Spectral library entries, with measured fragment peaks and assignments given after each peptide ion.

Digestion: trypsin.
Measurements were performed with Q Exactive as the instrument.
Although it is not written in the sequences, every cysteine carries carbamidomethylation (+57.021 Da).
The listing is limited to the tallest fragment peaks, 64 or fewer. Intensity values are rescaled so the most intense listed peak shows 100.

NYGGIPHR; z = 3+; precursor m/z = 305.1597
	104.0517|3
	107.0493|18
	110.0713|11 immonium H
	111.1166|4
	116.0707|1
	119.0493|5
	120.0803|1
	129.1018|3
	130.0862|1
	136.0755|25 immonium Y
	143.1172|16
	146.0596|14
	147.0440|3
	147.1126|2
	157.1081|1 y1-H2O
	158.0909|1 y1-NH3
	166.0609|2
	171.1496|2
	173.1280|2
	174.0547|6
	175.0863|2
	175.1184|25 y1
	177.0289|2
	188.0704|2
	191.0807|2
	195.0391|6
	198.0544|2
	203.1206|2
	207.1236|1 internal-PH-CO
	216.0651|4
	221.0906|2 internal-YG
	231.0753|14
	233.0909|4
	235.1181|7 internal-PH
	250.1174|6 a2
	252.0612|1
	252.1456|3
	278.1130|2 b2
	295.1495|2 y2-NH3
	312.1770|17 y2
	322.1600|2
	337.1479|2
	341.1924|3
	358.1026|1
	380.1917|1
	391.2185|1 y3-H2O
	392.2010|6 y3-NH3
	395.2028|2
	409.2289|100 y3
	494.2673|2
	579.3304|3 y5
	583.3277|1
	636.3555|1 y6
Confidence: almost certain